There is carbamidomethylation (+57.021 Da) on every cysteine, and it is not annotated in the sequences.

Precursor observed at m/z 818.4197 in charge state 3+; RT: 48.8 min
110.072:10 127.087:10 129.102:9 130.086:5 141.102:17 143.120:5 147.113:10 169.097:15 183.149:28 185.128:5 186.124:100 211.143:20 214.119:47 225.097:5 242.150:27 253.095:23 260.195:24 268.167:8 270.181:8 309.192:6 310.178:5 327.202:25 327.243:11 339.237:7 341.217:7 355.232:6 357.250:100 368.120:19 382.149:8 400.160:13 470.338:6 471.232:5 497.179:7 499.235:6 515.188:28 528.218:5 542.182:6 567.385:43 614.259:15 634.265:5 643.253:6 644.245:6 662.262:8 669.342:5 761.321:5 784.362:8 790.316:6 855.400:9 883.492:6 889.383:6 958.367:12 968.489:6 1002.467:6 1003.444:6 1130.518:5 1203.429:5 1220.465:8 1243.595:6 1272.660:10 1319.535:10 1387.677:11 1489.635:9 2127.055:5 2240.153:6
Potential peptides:
* NVLAGIVFDHDFQNSNDPLPLK [0.90]
Mods: none
Molecular formula: C111H169N29O34
Monoisotopic mass: 2452.2387 Da
Mass error: -0.6 ppm
Backbone bonds with an ion: 10 of 21
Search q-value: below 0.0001
Precursor neutral mass: 2452.237 Da
Annotated peaks: 110.072 [imm. H] | 129.102 [y1-H2O] | 130.086 [y1-NH3] | 147.113 [y1] | 183.149 [internal PL-CO] | 185.128 [internal LA] | 186.124 [a2] | 211.143 [internal PL] | 214.119 [b2] | 225.097 [internal DH-CO] | 242.150 [internal LAG] | 253.095 [internal DH] | 260.195 [y2] | 270.181 [internal GIV] | 309.192 [b3-H2O] | 310.178 [b3-NH3] | 327.202 [b3] | 339.237 [y3-H2O] | 341.217 [internal VLAG] | 355.232 [internal LAGI] | 357.250 [y3] | 368.120 [internal DHD] | 400.160 [internal FDH] | 470.338 [y4] | 499.235 [internal VFDH] | 515.188 [internal FDHD] | 528.218 [internal HDFQ] | 567.385 [y5] | 883.492 [y8] | 1272.660 [y11] | 1387.677 [y12] | 2127.055 [y19] | 2240.153 [y20]

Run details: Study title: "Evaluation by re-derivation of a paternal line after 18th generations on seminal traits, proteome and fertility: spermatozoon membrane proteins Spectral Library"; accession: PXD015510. Biological source: Oryctolagus cuniculus cuniculus. Conditions of this sample: strain: paternal line R; material: spermatozoa. The proteins underwent trypsin digestion. Measurements were performed with TripleTOF 5600 as the instrument.